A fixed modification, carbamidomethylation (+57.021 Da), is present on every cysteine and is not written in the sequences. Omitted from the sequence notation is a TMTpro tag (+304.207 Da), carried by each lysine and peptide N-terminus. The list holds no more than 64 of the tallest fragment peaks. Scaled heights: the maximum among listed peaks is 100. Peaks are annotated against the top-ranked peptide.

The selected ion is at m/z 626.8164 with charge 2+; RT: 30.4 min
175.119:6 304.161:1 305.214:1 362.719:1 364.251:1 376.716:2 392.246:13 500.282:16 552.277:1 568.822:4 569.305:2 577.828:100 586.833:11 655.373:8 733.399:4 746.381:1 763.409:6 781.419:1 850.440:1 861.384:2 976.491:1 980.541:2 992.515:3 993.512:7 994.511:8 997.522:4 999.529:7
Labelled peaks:
* 175.119 = y1
* 304.161 = y2
* 305.214 = cleaved tag
* 364.251 = a1
* 392.246 = b1
* 500.282 = y4
* 569.305 = y5-H3PO4
* 577.828 = precursor-H3PO4^2
* 655.373 = b4-H3PO4
* 763.409 = y7-H3PO4
* 861.384 = y7
* 980.541 = b7-H3PO4
Assignment: SPPS[+79.9663]PVER
Match probability: 99%
Modified residues: phosphorylation on S4; Monoisotopic mass: 1251.6185 Da; Precursor mass error: -0.2 ppm; From protein: A-kinase anchor protein 12 (AKAP12, Q02952); Position in protein: 1328-1335; Order not shown by the fragments: P2-S4, P5-V6

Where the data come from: The sample originates from Homo sapiens. Recorded for this sample: run type: fraction series; extract: Fe-NTA phosphopeptide enrichment; fraction: 19. The digestion used trypsin. For these measurements the instrument was Orbitrap Ascend and fragmentation was done by HCD.